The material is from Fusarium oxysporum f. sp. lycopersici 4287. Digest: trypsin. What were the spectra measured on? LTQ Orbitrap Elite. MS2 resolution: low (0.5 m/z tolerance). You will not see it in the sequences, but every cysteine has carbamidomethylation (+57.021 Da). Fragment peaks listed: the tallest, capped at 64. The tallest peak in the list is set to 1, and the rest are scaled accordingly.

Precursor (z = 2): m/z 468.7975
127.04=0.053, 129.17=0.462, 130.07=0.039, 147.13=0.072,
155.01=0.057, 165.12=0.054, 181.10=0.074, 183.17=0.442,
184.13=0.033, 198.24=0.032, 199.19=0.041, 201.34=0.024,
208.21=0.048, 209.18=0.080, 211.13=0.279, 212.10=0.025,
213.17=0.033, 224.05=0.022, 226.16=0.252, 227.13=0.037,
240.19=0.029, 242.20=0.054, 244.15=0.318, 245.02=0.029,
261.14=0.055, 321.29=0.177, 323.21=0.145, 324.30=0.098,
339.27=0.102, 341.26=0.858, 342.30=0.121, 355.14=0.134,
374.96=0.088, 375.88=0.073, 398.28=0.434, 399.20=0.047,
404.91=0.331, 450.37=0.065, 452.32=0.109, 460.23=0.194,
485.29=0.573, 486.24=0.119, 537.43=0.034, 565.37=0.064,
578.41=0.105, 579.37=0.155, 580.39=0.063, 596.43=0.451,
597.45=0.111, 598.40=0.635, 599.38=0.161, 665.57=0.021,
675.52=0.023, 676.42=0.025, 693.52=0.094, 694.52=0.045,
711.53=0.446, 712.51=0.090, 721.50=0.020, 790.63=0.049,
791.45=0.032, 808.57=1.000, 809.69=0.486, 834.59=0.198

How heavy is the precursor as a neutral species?
The m/z less the proton mass (1.00728), all multiplied by 2, is 935.580 Da.

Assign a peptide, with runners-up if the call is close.
1. KPIISGPPK (99%)

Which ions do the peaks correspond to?
808.57 y8
341.26 y3
598.40 y6
485.29 y5
809.69 y8 13C
129.17 y1-H2O
596.43 b6
711.53 y7
398.28 y4
404.91 y8(2+)
244.15 y2
226.16 b2
321.29 b3-H2O
599.38 y6 13C
579.37 b6-NH3
323.21 y3-H2O
486.24 y5 13C
597.45 b6 13C
452.32 b4
578.41 b6-H2O
339.27 b3
693.52 b7
712.51 y7 13C
209.18 b2-NH3
147.13 y1
208.21 b2-H2O
399.20 y4 13C
198.24 a2
676.42 b7-NH3
675.52 b7-H2O

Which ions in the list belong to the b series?
b2, b3, b4, b6 and b7.

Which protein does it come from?
beta-fructofuranosidase (FOXG_17514, A0A0J9WW13), residues 86 to 94.

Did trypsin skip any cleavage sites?
No missed cleavages.